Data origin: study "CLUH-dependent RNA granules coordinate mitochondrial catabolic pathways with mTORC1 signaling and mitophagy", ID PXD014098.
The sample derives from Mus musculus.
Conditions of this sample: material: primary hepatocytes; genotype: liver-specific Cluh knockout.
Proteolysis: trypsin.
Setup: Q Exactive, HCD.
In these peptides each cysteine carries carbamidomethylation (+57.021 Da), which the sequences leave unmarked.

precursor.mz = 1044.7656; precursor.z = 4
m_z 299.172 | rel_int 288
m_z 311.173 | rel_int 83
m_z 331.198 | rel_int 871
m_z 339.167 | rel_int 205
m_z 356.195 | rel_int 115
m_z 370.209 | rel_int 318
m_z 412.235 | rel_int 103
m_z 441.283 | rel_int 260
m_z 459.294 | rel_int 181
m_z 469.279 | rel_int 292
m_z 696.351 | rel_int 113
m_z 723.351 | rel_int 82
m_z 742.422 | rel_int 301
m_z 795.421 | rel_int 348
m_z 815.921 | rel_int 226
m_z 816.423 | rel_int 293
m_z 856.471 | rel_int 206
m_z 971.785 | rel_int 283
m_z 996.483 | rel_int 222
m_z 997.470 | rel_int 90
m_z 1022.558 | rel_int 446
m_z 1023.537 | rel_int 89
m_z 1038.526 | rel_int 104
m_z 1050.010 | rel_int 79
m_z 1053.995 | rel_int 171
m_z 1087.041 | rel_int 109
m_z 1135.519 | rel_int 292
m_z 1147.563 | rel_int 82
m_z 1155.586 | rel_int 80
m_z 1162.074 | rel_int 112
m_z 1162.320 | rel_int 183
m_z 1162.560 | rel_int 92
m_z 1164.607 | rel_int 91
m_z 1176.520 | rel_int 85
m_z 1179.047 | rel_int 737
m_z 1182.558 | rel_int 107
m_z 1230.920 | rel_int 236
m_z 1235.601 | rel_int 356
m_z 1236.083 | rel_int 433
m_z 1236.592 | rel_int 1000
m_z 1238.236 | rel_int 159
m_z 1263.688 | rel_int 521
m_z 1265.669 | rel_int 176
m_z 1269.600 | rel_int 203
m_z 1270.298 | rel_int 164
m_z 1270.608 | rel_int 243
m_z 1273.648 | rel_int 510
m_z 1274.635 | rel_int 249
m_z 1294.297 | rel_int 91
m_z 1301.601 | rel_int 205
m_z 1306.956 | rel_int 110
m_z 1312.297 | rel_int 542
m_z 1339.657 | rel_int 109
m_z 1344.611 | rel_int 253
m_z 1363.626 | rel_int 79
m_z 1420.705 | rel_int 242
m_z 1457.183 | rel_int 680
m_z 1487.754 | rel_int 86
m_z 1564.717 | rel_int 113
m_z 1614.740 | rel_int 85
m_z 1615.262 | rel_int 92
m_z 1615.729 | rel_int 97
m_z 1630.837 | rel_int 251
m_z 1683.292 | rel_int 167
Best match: LQGAVPFVHTNVPQSMLSYDCSNPLFGQTMNPWKPSK (0.90)
Monoisotopic mass: 4175.0067 Da
Precursor mass error: +6.4 ppm
Bond coverage: 19 of 36
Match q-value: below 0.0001
Source protein: Fatty-acid amide hydrolase 1 (Faah, O08914)
Position in protein: 176-212
Measured neutral mass: 4175.033 Da
Order not fixed by the main ion series: L1-Q2, P6-N11, P13-Q14, S15-M16, C21-N23, P24-L25, G27-M30, P32-W33, P35-K37
Assignments:
331.198 → y3
459.294 → y4
742.422 → y6
856.471 → y7
1273.648 → y11
1420.705 → y12
1630.837 → y14
815.921 → y14^2
996.483 → y17^2
1053.995 → y18^2
1135.519 → y19^2
1179.047 → y20^2
1235.601 → y21^2
1344.611 → y23^2
1457.183 → y25^2
971.785 → y25^3
1236.592 → y32^3
1269.600 → y33^3
1312.297 → y35^3
299.172 → b3
370.209 → b4
469.279 → b5
1164.607 → b11
1263.688 → b12
441.283 → y4-H2O
311.173 → NVP internal
356.195 → QGAV internal
412.235 → PWK internal
696.351 → PFVHTN internal
816.423 → y14^2 iso1